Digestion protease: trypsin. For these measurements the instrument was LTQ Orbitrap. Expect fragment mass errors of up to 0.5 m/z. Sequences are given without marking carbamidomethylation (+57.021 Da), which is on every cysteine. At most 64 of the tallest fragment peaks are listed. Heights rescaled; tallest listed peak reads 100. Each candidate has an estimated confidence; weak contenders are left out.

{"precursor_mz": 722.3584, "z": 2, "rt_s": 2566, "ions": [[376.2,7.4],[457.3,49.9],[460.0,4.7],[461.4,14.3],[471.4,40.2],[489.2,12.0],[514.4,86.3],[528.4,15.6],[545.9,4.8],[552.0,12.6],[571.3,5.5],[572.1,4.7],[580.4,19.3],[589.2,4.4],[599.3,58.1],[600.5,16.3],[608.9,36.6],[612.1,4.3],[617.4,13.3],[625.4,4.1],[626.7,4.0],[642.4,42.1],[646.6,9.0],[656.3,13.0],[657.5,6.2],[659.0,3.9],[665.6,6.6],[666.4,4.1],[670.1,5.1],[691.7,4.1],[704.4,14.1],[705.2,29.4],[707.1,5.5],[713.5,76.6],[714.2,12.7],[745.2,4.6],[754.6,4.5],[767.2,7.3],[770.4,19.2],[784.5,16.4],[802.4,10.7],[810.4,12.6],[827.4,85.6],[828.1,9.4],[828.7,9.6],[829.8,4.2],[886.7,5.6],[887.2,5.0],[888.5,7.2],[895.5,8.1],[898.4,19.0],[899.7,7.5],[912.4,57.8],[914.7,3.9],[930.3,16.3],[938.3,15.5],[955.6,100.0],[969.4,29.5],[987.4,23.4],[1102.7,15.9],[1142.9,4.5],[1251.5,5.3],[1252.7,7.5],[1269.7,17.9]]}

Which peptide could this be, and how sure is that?
GGLGGFGAGQQGPGQR
Est. probability: 99%
Alternative assignments: -

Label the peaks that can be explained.
y4 at 457.3 | a6 at 461.4 | b6-H2O at 471.4 | b6 at 489.2 | y5 at 514.4 | b7-H2O at 528.4 | y11++ at 552.0 | y12++ at 580.4 | b8-H2O at 599.3 | b8-H2O isotope at 600.5 | y13++ at 608.9 | b8 at 617.4 | y6-NH3 at 625.4 | y6 at 642.4 | b9-H2O at 656.3 | y14++ at 665.6 | prec-H2O++ at 713.5 | y7 at 770.4 | b10-H2O at 784.5 | b10 at 802.4 | y8-NH3 at 810.4 | y8 at 827.4 | y9 at 898.4 | b11-H2O at 912.4 | b11 at 930.3 | y10 at 955.6 | b12-H2O at 969.4 | b12 at 987.4 | y11 at 1102.7 | b15-H2O at 1251.5 | b15-NH3 at 1252.7 | b15 at 1269.7